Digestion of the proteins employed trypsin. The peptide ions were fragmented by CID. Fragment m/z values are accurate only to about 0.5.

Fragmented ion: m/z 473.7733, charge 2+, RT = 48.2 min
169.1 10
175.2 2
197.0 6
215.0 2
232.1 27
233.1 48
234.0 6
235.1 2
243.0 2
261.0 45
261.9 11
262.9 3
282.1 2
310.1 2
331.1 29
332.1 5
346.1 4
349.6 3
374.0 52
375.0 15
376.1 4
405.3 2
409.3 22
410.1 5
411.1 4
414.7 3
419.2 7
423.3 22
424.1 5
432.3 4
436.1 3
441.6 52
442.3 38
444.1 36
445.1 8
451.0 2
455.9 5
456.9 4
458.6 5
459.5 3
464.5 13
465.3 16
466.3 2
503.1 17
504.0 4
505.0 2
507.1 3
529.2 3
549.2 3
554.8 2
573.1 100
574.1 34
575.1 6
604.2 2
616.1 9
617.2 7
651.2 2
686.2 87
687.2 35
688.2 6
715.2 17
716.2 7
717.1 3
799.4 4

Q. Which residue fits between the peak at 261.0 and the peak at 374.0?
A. The two peaks differ by 113.0; this matches leucine or isoleucine (L/I), residue mass 113.1.

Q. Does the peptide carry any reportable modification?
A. Yes, record oxidation on M1.

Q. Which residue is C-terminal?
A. Residue: arginine (R).

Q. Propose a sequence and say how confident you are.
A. M(ox)LLELVGR, 0.99

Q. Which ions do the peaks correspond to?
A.
215.0 y2-NH3
232.1 y2
233.1 a2
243.0 b2-H2O
261.0 b2
331.1 y3
346.1 a3
374.0 b3
375.0 b3+i
444.1 y4
445.1 y4+i
464.5 parent-H2O^2
503.1 b4
504.0 b4+i
573.1 y5
574.1 y5+i
616.1 b5
686.2 y6
687.2 y6+i
715.2 b6
716.2 b6+i
799.4 y7

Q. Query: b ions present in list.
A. b2, b3, b4, b5 and b6.

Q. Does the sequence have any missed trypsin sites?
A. No missed cleavages.

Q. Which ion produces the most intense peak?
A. The signal at m/z 573.1 corresponds to y5, namely the last 5 residues (ELVGR), charge 1+.

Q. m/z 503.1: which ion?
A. The annotation at m/z 503.1 is b4, which stands for the first 4 residues (MLLE), charge 1+.